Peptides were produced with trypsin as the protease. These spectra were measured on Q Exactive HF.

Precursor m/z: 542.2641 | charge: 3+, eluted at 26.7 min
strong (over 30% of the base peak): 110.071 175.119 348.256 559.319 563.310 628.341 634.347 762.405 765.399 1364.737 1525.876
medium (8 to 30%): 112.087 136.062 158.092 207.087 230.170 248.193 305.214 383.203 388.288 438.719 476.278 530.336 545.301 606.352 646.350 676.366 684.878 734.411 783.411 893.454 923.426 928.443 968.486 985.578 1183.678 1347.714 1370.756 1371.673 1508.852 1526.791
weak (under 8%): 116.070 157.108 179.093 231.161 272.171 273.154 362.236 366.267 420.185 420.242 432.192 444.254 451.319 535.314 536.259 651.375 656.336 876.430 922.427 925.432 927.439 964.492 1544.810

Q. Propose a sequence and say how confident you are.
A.
  (tmtpro)-GNSAQHS(ph)PSSLR (prob. 99%)

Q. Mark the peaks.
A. 175.119 [y_1], 559.319 [y_5], 432.192 [y_7++], 362.236 [b_1], 476.278 [b_2], 563.310 [b_3], 634.347 [b_4], 762.405 [b_5], 157.108 [y_1-H2O], 158.092 [y_1-NH3], 444.254 [y_4-H2O], 628.341 [y_6-H3PO4], 765.399 [y_7-H3PO4], 383.203 [y_7-H3PO4++], 893.454 [y_8-H3PO4], 964.492 [y_9-H3PO4], 545.301 [b_3-H2O], 968.486 [b_7-H3PO4], 535.314 [a_3], 606.352 [a_4], 734.411 [a_5], 536.259 [prec-H2O+++], 110.071 [imm. H], 112.087 [imm. R-NH3], 305.214 [whole tag]

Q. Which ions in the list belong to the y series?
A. y1, y5 and y7.

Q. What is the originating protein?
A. Endonuclease/exonuclease/phosphatase family domain-containing protein 1 (Eepd1, Q5XI74), residues 104 to 115.

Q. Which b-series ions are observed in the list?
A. b1, b2, b3, b4 and b5.